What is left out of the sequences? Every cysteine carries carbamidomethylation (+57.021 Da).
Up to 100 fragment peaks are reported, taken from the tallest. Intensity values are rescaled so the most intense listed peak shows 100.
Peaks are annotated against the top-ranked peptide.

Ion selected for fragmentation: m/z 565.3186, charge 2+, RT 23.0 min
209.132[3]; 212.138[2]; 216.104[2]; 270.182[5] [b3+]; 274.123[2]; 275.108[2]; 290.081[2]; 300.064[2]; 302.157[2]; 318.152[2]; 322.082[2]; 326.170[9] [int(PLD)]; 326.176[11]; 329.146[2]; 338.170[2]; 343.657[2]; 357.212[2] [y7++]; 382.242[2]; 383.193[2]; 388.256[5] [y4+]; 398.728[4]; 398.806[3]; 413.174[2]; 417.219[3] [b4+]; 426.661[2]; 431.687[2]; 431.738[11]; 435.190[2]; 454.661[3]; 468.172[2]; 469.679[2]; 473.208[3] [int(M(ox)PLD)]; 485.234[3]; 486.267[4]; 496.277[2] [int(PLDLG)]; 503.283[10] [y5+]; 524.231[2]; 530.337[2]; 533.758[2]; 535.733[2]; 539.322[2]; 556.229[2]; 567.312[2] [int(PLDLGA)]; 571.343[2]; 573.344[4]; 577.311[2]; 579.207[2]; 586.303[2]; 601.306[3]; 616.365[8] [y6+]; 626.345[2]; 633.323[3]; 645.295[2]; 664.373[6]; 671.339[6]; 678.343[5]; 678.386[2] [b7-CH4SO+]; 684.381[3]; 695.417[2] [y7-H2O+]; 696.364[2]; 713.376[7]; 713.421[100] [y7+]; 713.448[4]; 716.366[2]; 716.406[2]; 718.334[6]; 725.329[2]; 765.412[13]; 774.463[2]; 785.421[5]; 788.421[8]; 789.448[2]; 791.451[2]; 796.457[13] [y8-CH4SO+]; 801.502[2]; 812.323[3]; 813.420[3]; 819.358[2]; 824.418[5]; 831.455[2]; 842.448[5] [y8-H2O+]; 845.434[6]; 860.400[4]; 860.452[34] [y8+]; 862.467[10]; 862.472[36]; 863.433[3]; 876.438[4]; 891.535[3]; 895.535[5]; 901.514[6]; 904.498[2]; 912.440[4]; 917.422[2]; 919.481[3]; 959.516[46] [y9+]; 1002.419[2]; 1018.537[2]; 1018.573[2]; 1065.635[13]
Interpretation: GLVM(ox)PLDLGAK [99%]
Modified residues: oxidation on M4
Monoisotopic mass: 1128.6213 Da
Error: +1.2 ppm
Explained intensity: 44%
Cleavages seen: 6 of 10
Precursor neutral mass: 1128.623 Da

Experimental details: Protein cleavage by trypsin. Mass spectrometer: timsTOF Pro.